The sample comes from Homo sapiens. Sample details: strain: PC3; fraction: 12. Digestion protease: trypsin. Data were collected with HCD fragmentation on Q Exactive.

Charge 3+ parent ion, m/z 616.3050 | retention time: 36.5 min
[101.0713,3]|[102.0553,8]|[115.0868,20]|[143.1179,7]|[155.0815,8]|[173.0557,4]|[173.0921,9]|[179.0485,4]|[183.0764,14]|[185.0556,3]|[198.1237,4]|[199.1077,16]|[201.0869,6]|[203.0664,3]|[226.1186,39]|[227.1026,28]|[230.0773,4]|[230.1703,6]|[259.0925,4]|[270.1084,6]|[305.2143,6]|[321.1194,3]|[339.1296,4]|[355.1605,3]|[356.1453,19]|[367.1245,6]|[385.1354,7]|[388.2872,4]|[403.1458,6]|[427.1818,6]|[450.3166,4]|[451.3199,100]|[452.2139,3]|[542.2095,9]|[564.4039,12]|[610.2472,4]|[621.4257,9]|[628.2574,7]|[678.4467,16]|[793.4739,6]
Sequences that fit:
* EASDPQPEEADGGLK[TMTpro] (0.99)
Modifications: a TMTpro tag on K15
Molecular formula: C71[13C]7H124N18[15N]2O31
Calculated mass: 1845.8917 Da
Bond coverage: 8 of 14
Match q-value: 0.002
Protein: F-actin-capping protein subunit alpha-1 (CAPZA1, P52907)
Position in protein: 104-118
Taxon: Homo sapiens
Observed mass: 1845.893 Da
Interpreted peaks: 101.0713 immonium Q | 102.0553 a1 | 173.0557 int. DG | 173.0921 a2 | 183.0764 b2-H2O | 185.0556 int. SD-H2O | 198.1237 int. PQ-CO | 199.1077 int. PE-CO | 201.0869 b2 | 203.0664 int. SD | 226.1186 int. PQ | 227.1026 int. PE | 230.0773 int. DGG | 259.0925 int. EE | 270.1084 b3-H2O | 305.2143 cleaved tag | 355.1605 int. QPE | 356.1453 int. PEE | 385.1354 b4-H2O | 403.1458 b4 | 427.1818 int. PEEA | 451.3199 y1 | 452.2139 int. PQPE | 542.2095 int. PEEAD | 564.4039 y2 | 610.2472 b6-H2O | 621.4257 y3 | 628.2574 b6 | 678.4467 y4 | 793.4739 y5